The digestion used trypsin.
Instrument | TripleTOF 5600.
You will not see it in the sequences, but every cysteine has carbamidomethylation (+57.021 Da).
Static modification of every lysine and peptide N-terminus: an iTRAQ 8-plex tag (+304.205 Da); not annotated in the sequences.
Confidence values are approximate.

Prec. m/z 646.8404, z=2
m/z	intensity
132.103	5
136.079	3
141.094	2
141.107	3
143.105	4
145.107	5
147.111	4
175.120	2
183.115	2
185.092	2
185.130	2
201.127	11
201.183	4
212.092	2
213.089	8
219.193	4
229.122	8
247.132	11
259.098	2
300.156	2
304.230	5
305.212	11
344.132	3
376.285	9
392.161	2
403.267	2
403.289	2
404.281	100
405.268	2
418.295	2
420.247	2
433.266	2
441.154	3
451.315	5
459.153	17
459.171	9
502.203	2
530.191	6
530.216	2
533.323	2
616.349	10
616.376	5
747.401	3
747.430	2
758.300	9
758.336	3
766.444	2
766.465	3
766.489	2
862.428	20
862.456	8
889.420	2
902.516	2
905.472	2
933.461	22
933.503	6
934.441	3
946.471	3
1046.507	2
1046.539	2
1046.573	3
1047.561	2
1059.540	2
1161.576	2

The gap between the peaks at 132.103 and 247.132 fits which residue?
The residue mass of aspartate (D) is 115.027, which matches the gap of 115.029.

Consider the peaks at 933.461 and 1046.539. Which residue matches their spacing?
The two peaks differ by 113.078; this matches leucine or isoleucine (L/I), residue mass 113.084.

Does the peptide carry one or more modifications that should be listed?
None.

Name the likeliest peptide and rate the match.
VPDMDALDI
Reliability: 99%

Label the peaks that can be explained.
132.10 -> y1 | 247.13 -> y2 | 404.28 -> b1 | 616.35 -> b3 | 747.40 -> b4 | 862.43 -> b5 | 933.46 -> b6 | 1046.54 -> b7 | 1161.58 -> b8 | 229.12 -> y2-H2O | 376.29 -> a1 | 905.47 -> a6 | 185.13 -> int AL | 300.16 -> int DAL | 459.15 -> int PDMD | 530.19 -> int PDMDA | 305.21 -> tag ion

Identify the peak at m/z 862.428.
What appears at m/z 862.428 is b5, namely the first 5 residues (VPDMD), charge 1+.

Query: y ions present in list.
y1 and y2.

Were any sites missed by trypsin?
The peptide contains none.

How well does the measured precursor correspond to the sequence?
Calculation gives m/z 646.8391, hence an error of +2.0 ppm.